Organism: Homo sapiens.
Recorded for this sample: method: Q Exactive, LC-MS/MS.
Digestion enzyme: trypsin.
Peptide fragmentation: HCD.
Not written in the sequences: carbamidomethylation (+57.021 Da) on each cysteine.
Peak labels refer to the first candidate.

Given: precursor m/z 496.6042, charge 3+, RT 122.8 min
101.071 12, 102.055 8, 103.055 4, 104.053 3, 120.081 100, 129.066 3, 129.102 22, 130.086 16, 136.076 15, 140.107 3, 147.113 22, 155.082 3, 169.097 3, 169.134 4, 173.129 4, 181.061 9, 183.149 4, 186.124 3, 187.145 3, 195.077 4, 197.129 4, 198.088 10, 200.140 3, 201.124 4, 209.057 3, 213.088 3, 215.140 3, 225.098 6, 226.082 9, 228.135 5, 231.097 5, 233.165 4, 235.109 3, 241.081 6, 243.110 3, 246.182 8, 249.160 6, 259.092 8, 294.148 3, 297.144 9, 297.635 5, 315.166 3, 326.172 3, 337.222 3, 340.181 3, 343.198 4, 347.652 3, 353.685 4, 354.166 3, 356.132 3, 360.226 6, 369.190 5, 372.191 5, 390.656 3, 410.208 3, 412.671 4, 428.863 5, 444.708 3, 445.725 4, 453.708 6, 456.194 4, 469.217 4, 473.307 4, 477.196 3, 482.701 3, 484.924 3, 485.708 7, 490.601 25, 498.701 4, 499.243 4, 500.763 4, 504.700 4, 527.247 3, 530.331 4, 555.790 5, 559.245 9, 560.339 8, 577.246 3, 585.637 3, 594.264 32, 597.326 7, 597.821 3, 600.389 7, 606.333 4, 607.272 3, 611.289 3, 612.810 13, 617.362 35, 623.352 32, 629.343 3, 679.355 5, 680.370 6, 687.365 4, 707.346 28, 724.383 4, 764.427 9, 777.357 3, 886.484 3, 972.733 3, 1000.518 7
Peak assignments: y1 (147.113); y2 (246.182); y3 (360.226); y4 (473.307); y5 (560.339); y6 (617.362); y7 (764.427); y11 2+ (623.352); y12 2+ (680.370); b2 (243.110); b5 (611.289); b6 (724.383); y1-H2O (129.102); y1-NH3 (130.086); y3-NH3 (343.198); b2-H2O (225.098); b2-NH3 (226.082); b5-NH3 (594.264); b5-H2O 2+ (297.144); b5-NH3 2+ (297.635); b6-NH3 (707.346); b6-H2O 2+ (353.685); b9-H2O 2+ (499.243); b10-H2O 2+ (555.790); b11-H2O 2+ (612.810); a1 (101.071); precursor-H2O 3+ (490.601); int(SL-CO) (173.129); int(LN-CO) (200.140); int(SL) (201.124); int(LN) (228.135); int(SLN) (315.166); int(PRD) (369.190); int(GSLN) (372.191); int(PRDLF) (629.343); immonium F (120.081)
Top hit: QNPRDLFGSLNVK
Probability correct: 99%
Modifications: none | Molecular formula: C65H106N20O20 | Cleavages seen: 10 of 12 | Taxon: Homo sapiens | Measured neutral mass: 1486.791 Da | Order taken from the database: P3-D5